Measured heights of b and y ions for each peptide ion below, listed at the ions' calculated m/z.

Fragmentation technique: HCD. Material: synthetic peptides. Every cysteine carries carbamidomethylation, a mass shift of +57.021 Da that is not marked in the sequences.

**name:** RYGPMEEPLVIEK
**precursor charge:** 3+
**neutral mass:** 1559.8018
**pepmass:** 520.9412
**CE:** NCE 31
#m/z (Th),norm. int.,Ion
147.113,58,y1
189.100,1,b3^2+
237.627,17,b4^2+
276.155,20,y2
301.200,4,y5^2+
320.172,3,b2
349.726,50,y6^2+
377.193,87,b3
389.239,22,y3
432.189,10,b7^2+
478.769,8,y8^2+
480.716,2,b8^2+
488.308,23,y4
544.289,1,y9^2+
586.792,1,b10^2+
601.392,12,y5
605.286,74,b5
698.445,98,y6
702.858,4,y12^2+
734.329,100,b6
827.487,22,y7
863.372,26,b7
956.530,13,y8
960.424,1,b8
1087.570,3,y9

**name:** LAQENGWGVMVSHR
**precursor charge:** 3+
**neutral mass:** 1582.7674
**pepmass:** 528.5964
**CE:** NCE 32
#m/z (Th),norm. int.,Ion
156.593,1,y2^2+
175.119,27,y1
185.128,29,b2
249.643,3,y4^2+
312.178,18,y2
313.187,100,b3
315.163,13,y5^2+
364.697,2,y6^2+
393.208,7,y7^2+
399.210,51,y3
442.230,6,b4
498.278,47,y4
514.758,15,y9^2+
613.294,7,b6
629.319,74,y5
636.301,1,y11^2+
785.409,63,y7
971.488,3,y8
1028.509,9,y9

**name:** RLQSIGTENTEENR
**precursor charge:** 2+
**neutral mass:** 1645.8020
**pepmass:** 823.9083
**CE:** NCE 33
#m/z (Th),norm. int.,Ion
175.119,100,y1
270.192,3,b2
289.162,34,y2
398.251,4,b3
418.204,12,y3
446.194,1,y7^2+
485.283,3,b4
547.247,3,y4
598.367,6,b5
648.295,4,y5
736.852,2,b13^2+
756.436,2,b7
762.338,12,y6
885.479,11,b8
891.380,5,y7
992.428,6,y8
999.522,6,b9
1049.449,24,y9
1100.569,3,b10
1162.533,11,y10
1229.612,10,b11
1249.566,19,y11
1358.655,17,b12
1377.624,5,y12
1472.698,26,b13
1490.708,49,y13